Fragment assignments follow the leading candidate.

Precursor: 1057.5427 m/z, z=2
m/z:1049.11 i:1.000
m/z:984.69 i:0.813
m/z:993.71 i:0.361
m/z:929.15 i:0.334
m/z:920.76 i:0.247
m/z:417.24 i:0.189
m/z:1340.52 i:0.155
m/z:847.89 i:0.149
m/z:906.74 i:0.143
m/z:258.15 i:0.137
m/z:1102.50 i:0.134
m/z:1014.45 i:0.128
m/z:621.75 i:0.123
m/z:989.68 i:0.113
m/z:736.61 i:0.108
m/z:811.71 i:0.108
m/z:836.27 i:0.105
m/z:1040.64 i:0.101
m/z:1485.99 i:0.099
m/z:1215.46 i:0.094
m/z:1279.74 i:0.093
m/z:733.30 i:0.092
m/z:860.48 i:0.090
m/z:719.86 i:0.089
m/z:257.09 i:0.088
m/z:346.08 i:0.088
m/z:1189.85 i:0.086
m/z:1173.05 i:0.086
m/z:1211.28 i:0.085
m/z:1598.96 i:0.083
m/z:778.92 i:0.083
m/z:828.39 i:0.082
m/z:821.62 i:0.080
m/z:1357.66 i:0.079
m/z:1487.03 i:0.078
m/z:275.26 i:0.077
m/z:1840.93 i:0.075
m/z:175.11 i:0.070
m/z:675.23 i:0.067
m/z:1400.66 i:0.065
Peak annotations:
y2: 275.26
y3: 346.08
y4: 417.24
y6: 675.23
y10: 1102.50
y11: 1215.46
y13: 1357.66
y15: 1598.96
y17²⁺: 929.15
y18²⁺: 993.71
b2: 258.15
b7: 828.39
y2-H2O: 257.09
y9-NH3: 1014.45
b18²⁺ or y18-H2O²⁺: 984.69
Ranked matches:
- KEEELQAALARAEEEAAQK (0.99)
Elemental formula: C88H148N26O34 | Theoretical neutral mass: 2113.0651 Da | Mass error: +2.7 ppm | Order not fixed by the main ion series: L5-Q6, A10-E13, Q18-K19

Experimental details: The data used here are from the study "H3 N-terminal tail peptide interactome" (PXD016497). The biological material was derived from Xenopus laevis. Experimental condition: material: egg extract; extract: biotinylated H3.3 N-terminal tail peptide pull-down, streptavidin beads. The digesting enzyme was trypsin. Which instrument and fragmentation? Orbitrap Fusion and HCD. The fragment scans are low resolution (about ±0.5 m/z).